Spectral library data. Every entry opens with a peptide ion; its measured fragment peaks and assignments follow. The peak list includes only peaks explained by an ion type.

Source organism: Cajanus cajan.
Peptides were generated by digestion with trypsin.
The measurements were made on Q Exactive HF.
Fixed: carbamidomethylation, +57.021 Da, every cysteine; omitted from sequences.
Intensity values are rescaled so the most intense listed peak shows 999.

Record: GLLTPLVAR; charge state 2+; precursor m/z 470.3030
143.118	424	a2
171.113	220	b2
175.119	159	y1
183.150	101	int PL-CO
187.144	45	int LT-CO
211.144	131	int PL
215.139	156	int LT
278.184	124	y5(2+)
284.197	113	b3
310.212	37	int PLV
328.197	30	y3-NH3
345.225	131	y3
458.309	200	y4
538.334	40	y5-NH3
555.361	999	y5
656.409	391	y6
751.484	54	y7-H2O
769.493	257	y7
Probability: 98%

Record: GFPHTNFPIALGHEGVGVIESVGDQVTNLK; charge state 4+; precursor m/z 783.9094
147.113	151	y1
177.102	52	a2
211.143	52	int PI
215.139	68	int IE-CO
216.098	58	int TN
235.119	151	int PH
243.134	78	int IE
260.197	74	y2
357.212	47	y3-NH3
374.237	68	y3
400.183	46	int VGDQ
475.286	382	y4
574.356	170	y5
685.388	153	y6-NH3
702.414	79	y6
801.369	88	b7
817.439	136	y7
837.924	93	b16(2+)
857.430	73	y8-NH3
866.434	442	b17(2+)
874.463	999	y8
906.966	69	b18-H2O(2+)
915.968	638	b18(2+)
972.509	91	b19(2+)
973.522	192	y9
1060.562	159	y10
1071.542	68	b21-H2O(2+)
1072.041	145	b21-NH3(2+)
Probability: 99%

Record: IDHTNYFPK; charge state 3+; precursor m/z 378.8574
130.086	214	y1-NH3
136.076	477	immonium Y
147.113	362	y1
216.098	109	int TN
225.098	183	int DH-CO
226.155	234	y2-H2O
227.139	34	y2-NH3
239.114	59	int HT
244.166	999	y2
253.093	764	int DH
336.130	99	int DHT-H2O
348.166	40	b3-H2O
353.157	35	int HTN
354.141	100	int DHT
366.176	73	b3
391.234	165	y3
444.722	58	y7-H2O(2+)
467.224	46	b4
468.184	155	int DHTN
502.233	42	y8-H2O(2+)
511.240	60	y8(2+)
516.219	48	int HTNY
554.296	52	y4
563.257	40	b5-H2O
581.268	58	b5
668.340	57	y5
726.321	22	b6-H2O
744.332	22	b6
769.387	149	y6
Probability: 99%

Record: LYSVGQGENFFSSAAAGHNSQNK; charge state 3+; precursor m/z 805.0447
130.086	64	y1-NH3
136.076	999	immonium Y
147.113	68	y1
159.113	306	int SV-CO
186.088	71	int GQ
187.108	205	int SV
244.129	71	y2-NH3
249.159	834	a2
261.155	192	y2
277.154	464	b2
285.155	241	int VGQ
301.114	65	int GEN
346.175	559	b3-H2O
364.186	269	b3
590.289	262	y5
727.347	95	y6
733.347	69	y14(2+)
784.371	465	y7
855.406	427	y8
926.444	428	y9
938.922	79	y18-NH3(2+)
975.938	176	y19(2+)
997.482	178	y10
1084.504	319	y11
1154.521	88	y12-NH3
1171.541	706	y12
1301.585	89	y13-NH3
1318.607	444	y13
1465.674	165	y14
1579.715	80	y15
Probability: 99%